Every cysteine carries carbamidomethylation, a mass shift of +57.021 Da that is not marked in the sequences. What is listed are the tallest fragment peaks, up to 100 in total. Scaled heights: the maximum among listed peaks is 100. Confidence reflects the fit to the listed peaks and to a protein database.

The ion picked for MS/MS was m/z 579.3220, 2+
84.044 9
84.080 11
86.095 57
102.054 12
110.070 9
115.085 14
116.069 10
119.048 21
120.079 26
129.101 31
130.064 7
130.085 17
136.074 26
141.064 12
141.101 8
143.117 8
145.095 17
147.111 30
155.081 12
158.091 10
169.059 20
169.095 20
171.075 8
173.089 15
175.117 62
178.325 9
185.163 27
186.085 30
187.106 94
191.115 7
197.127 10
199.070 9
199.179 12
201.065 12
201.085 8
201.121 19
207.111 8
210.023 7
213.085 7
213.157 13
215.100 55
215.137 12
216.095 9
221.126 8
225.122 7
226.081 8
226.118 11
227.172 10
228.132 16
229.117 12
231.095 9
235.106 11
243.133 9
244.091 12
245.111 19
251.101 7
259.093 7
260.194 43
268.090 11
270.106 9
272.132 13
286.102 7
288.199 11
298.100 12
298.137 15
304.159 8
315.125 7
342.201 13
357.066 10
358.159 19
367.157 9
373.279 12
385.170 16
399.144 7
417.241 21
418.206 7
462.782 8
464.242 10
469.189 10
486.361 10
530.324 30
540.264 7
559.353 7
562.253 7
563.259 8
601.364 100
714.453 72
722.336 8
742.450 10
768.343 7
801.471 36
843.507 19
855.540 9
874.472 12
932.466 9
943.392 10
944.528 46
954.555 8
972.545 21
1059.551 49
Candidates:
1) ANEELDLILK (0.99)
PTMs: none
Calculated mass: 1156.6340 Da
Precursor error: -3.9 ppm
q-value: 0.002
From protein: ATP-dependent DNA helicase Hel308 (hel308, Q6LYU7)
Position in protein: 581-590
Protein's organism: Methanococcus maripaludis
Precursor neutral mass: 1156.629 Da
Stretches of unproven order: A1-N2, E4-D6
Fragment annotation:
E-H2O immonium	84.044
K-NH3 immonium	84.080
L/I immonium	86.095
E immonium	102.054
y(1)-H2O	129.101
y(1)-NH3	130.085
y(1)	147.111
a(2)	158.091
b(2)-NH3	169.059
b(2)	186.085
y(2)	260.194
b(3)-NH3	298.100
b(3)	315.125
y(3)	373.279
y(4)	486.361
b(7)-NH3	768.343
y(7)	843.507
y(8)-H2O	954.555
y(8)	972.545

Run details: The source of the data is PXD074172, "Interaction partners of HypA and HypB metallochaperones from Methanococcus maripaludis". Sample from Methanococcus maripaludis. The study identifies proteins that interact with the nickel metallochaperones HypA and HypB in the methanogen Methanococcus maripaludis. Strep-tagged HypA or HypB was overexpressed in M. maripaludis and affinity purified, and co-purifying proteins were identified by LC-MS/MS. The sample: material: Strep-Tactin affinity-purified protein complexes. Proteolysis was carried out with trypsin. Recorded on Orbitrap Fusion Lumos.